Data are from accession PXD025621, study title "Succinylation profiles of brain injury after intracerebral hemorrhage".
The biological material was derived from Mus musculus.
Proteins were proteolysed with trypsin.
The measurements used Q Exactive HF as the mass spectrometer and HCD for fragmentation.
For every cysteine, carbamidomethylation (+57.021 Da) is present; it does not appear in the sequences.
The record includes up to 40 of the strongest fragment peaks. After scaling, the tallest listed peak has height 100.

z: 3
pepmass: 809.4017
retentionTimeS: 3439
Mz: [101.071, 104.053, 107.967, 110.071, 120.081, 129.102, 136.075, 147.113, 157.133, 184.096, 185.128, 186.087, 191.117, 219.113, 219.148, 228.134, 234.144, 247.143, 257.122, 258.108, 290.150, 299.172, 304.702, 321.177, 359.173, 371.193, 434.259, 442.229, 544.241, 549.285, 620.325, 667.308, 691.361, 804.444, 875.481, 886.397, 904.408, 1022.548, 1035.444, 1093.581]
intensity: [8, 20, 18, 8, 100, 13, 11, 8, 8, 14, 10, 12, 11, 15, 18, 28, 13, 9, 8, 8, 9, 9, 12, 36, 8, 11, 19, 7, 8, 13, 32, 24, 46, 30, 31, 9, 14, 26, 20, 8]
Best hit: VFQDK[+100.0160]DAMLNAAFALAADISSK (confident)
Modifications: succinylation on K5 | Share of listed intensity explained: 89% | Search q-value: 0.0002 | From protein: Delta(3,5)-Delta(2,4)-dienoyl-CoA isomerase, mitochondrial (Ech1, O35459) | Precursor neutral mass: 2425.183 Da | Residues the ladder does not order: V1-F2, Q3-A7, L9-A11
What each peak is: 120.08: imm. F, 691.36: y7+, 321.18: y3+, 620.33: y6+, 875.48: y9+, 804.44: y8+, 228.13: int. LN, 1022.55: y10+, 667.31: b11++, 1035.44: b8+, 104.05: imm. M, 434.26: y4+, 219.15: a2+, 219.11: int. AF, 904.41: b7+, 129.10: y1-H2O+, 234.14: y2+, 549.29: y5+, 186.09: int. NA, 371.19: int. LAAD, 191.12: int. AF-CO, 185.13: int. AL, 299.17: int. LNA, 247.14: b2+, 886.40: b7-H2O+, 290.15: int. AAF, 359.17: int. MLN, 257.12: int. NAA, 101.07: imm. Q, 157.13: int. AL-CO, 147.11: y1+, 258.11: int. AAD, 1093.58: y11+